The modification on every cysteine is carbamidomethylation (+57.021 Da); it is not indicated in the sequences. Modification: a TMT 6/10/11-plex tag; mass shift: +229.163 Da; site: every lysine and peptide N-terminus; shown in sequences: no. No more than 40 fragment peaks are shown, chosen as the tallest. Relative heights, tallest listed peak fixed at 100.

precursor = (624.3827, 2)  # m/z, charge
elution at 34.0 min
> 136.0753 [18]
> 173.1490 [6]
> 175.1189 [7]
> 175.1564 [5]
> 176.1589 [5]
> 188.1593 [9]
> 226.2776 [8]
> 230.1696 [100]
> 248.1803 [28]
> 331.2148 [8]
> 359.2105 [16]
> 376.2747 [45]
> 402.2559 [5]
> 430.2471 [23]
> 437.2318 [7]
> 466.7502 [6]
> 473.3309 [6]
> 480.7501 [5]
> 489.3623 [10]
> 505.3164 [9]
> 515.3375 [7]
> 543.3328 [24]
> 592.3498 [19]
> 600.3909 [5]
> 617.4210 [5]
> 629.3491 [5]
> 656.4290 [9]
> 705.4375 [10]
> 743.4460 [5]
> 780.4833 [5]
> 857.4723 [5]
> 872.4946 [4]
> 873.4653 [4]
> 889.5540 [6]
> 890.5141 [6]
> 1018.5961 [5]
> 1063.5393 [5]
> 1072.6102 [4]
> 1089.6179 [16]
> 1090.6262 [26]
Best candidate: EAIISEK (0.99)
PTMs: only the fixed ones
Elemental formula: C50[13C]8H100N10[15N]2O17
Intensity explained: 58%
Bonds covered: 6 of 6
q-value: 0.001
From protein: Chromodomain-helicase-DNA-binding protein 7 (CHD7, Q9P2D1)
Position in protein: 1956-1962
Protein's organism: Homo sapiens
Annotated peaks:
230.1696	intact tag
376.2747	y1
543.3328	b3
430.2471	b2
592.3498	y3
359.2105	b1
705.4375	y4
505.3164	y2
656.4290	b4
331.2148	a1
515.3375	a3
889.5540	y6
402.2559	a2
743.4460	b5
872.4946	b6

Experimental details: The sample comes from Homo sapiens. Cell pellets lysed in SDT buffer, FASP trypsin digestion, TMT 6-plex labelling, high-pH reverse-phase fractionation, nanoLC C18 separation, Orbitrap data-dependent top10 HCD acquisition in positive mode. Proteolysis: trypsin. Acquired on Orbitrap Fusion with HCD.